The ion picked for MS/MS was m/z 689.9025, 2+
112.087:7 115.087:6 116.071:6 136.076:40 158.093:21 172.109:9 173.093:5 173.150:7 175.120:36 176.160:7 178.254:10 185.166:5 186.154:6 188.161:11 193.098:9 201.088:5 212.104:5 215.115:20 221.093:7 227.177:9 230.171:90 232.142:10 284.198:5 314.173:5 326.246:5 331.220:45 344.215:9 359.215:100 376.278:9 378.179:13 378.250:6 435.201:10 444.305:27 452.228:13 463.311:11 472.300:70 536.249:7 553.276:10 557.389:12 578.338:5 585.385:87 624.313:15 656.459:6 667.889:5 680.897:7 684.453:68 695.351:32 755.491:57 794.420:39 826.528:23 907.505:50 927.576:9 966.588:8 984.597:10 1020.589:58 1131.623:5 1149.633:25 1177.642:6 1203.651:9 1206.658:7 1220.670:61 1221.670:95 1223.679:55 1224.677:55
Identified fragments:
- y1+, 175.120
- y2+, 232.142
- y4+, 452.228
- y5+, 553.276
- y6+, 624.313
- y7+, 695.351
- y8+, 794.420
- y9+, 907.505
- y10+, 1020.589
- b1+, 359.215
- b2+, 472.300
- b3+, 585.385
- b4+, 684.453
- b5+, 755.491
- b6+, 826.528
- b7+, 927.576
- b8+, 984.597
- y1-NH3+, 158.093
- y2-NH3+, 215.115
- y3-NH3+, 378.179
- y4-NH3+, 435.201
- y5-NH3+, 536.249
- b8-H2O+, 966.588
- a1+, 331.220
- a2+, 444.305
- a3+, 557.389
- a4+, 656.459
- p-H2O++, 680.897
- internal-AT, 173.093
- internal-GY-CO, 193.098
- internal-GY, 221.093
- internal-IL, 227.177
- internal-LVA, 284.198
- internal-ILV, 326.246
- Imm-R-NH3, 112.087
- Imm-Y, 136.076
- intact tag, 230.171
Possible sequences:
1. [+229.1629]-EILVAATGYGR (confident, 99%)
Modifications: a TMT 6/10/11-plex tag on the N-terminus | Elemental formula: C59[13C]4H104N15[15N]O18 | Calculated mass: 1377.7819 Da | Precursor mass error: +6.2 ppm | Intensity explained: 70% | Backbone bonds with an ion: 10 of 10 | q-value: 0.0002 | Neutral mass: 1377.790 Da | Order taken from the database: none

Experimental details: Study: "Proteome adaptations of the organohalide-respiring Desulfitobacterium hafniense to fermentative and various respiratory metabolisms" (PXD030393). Organism: Desulfitobacterium hafniense DCB-2. Proteins were digested with trypsin. MS/MS on Orbitrap Fusion Lumos, fragmentation by HCD.